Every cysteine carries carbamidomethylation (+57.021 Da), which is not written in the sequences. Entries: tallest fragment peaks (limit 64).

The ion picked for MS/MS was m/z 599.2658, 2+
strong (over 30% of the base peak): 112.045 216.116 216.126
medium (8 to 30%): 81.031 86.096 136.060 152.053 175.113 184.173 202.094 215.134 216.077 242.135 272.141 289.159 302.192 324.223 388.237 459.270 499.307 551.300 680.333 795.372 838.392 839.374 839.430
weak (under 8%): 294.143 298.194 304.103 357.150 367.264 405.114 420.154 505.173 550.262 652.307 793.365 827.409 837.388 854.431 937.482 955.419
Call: ELCDEYVNR
How sure: high, 90%
Modified residues: only the fixed ones
Calculated monoisotopic mass: 1196.5132 Da
Precursor error: +3.2 ppm
Bonds covered: 6 of 8
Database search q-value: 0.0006
Source protein: Phosphoglucosamine mutase (glmM, O34824)
Position in protein: 428-436
Observed mass: 1196.517 Da
Ions assigned:
289.159 → y2
388.237 → y3
551.300 → y4
680.333 → y5
795.372 → y6
955.419 → y7
272.141 → y2-17
86.096 → L/I immonium

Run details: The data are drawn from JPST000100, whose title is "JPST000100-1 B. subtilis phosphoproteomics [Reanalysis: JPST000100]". The material is from Bacillus subtilis. Sample details: extract: phosphopeptide enrichment. Peptides were produced with trypsin as the protease. Instrument for these spectra: TripleTOF 5600.